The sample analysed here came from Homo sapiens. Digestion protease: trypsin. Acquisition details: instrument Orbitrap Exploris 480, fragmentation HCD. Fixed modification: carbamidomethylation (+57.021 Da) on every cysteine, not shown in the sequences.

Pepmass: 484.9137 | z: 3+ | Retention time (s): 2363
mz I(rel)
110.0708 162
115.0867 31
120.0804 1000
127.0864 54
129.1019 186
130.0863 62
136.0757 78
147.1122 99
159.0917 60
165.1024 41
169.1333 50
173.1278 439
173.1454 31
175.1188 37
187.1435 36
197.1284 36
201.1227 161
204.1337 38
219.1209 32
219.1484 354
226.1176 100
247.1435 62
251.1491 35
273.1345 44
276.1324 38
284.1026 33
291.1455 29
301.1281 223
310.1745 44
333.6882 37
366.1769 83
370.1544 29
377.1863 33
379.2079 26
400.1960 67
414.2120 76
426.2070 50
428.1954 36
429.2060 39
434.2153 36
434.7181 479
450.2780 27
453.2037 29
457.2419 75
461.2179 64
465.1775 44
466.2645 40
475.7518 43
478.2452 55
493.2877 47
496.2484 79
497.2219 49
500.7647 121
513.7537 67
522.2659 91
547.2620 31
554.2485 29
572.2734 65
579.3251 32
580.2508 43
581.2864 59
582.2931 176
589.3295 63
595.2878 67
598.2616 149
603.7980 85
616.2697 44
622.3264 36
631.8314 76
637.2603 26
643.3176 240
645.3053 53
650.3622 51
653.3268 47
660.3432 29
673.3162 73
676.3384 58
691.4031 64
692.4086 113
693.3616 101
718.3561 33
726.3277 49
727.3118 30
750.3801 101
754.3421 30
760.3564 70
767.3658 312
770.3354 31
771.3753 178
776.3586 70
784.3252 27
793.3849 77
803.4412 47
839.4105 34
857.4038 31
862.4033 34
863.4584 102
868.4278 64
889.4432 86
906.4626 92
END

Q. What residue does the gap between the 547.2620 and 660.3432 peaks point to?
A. That is a gap of 113.0812, so it matches leucine or isoleucine (L/I) (residue mass 113.0841).

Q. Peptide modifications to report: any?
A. Yes, report carbamylation on K10.

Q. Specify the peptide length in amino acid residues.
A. 11 residues in total.

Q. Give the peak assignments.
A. 110.0708 -> imm. H, 120.0804 -> imm. F, 129.1019 -> y1-18, 130.0863 -> y1-17, 136.0757 -> imm. Y, 147.1122 -> y1, 219.1484 -> a2, 247.1435 -> b2, 400.1960 -> int. VYH, 414.2120 -> int. YHL, 453.2037 -> int. HLSD, 461.2179 -> y3-17, 478.2452 -> y3, 513.7537 -> y8-17^2+, 522.2659 -> y8^2+, 547.2620 -> b4, 595.2878 -> y9-17^2+, 603.7980 -> y9^2+, 645.3053 -> b10-17^2+, 653.3268 -> y10^2+, 660.3432 -> b5, 776.3586 -> y6-17, 793.3849 -> y6, 862.4033 -> b7, 889.4432 -> y7-17, 906.4626 -> y7

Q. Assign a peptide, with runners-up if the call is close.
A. FVYHLSDLCK(carb)K
ID confidence: 90%

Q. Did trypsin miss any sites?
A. None.

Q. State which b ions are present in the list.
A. b2, b4, b5 and b7.

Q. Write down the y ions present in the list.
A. y1, y3, y6, y7, y8, y9 and y10.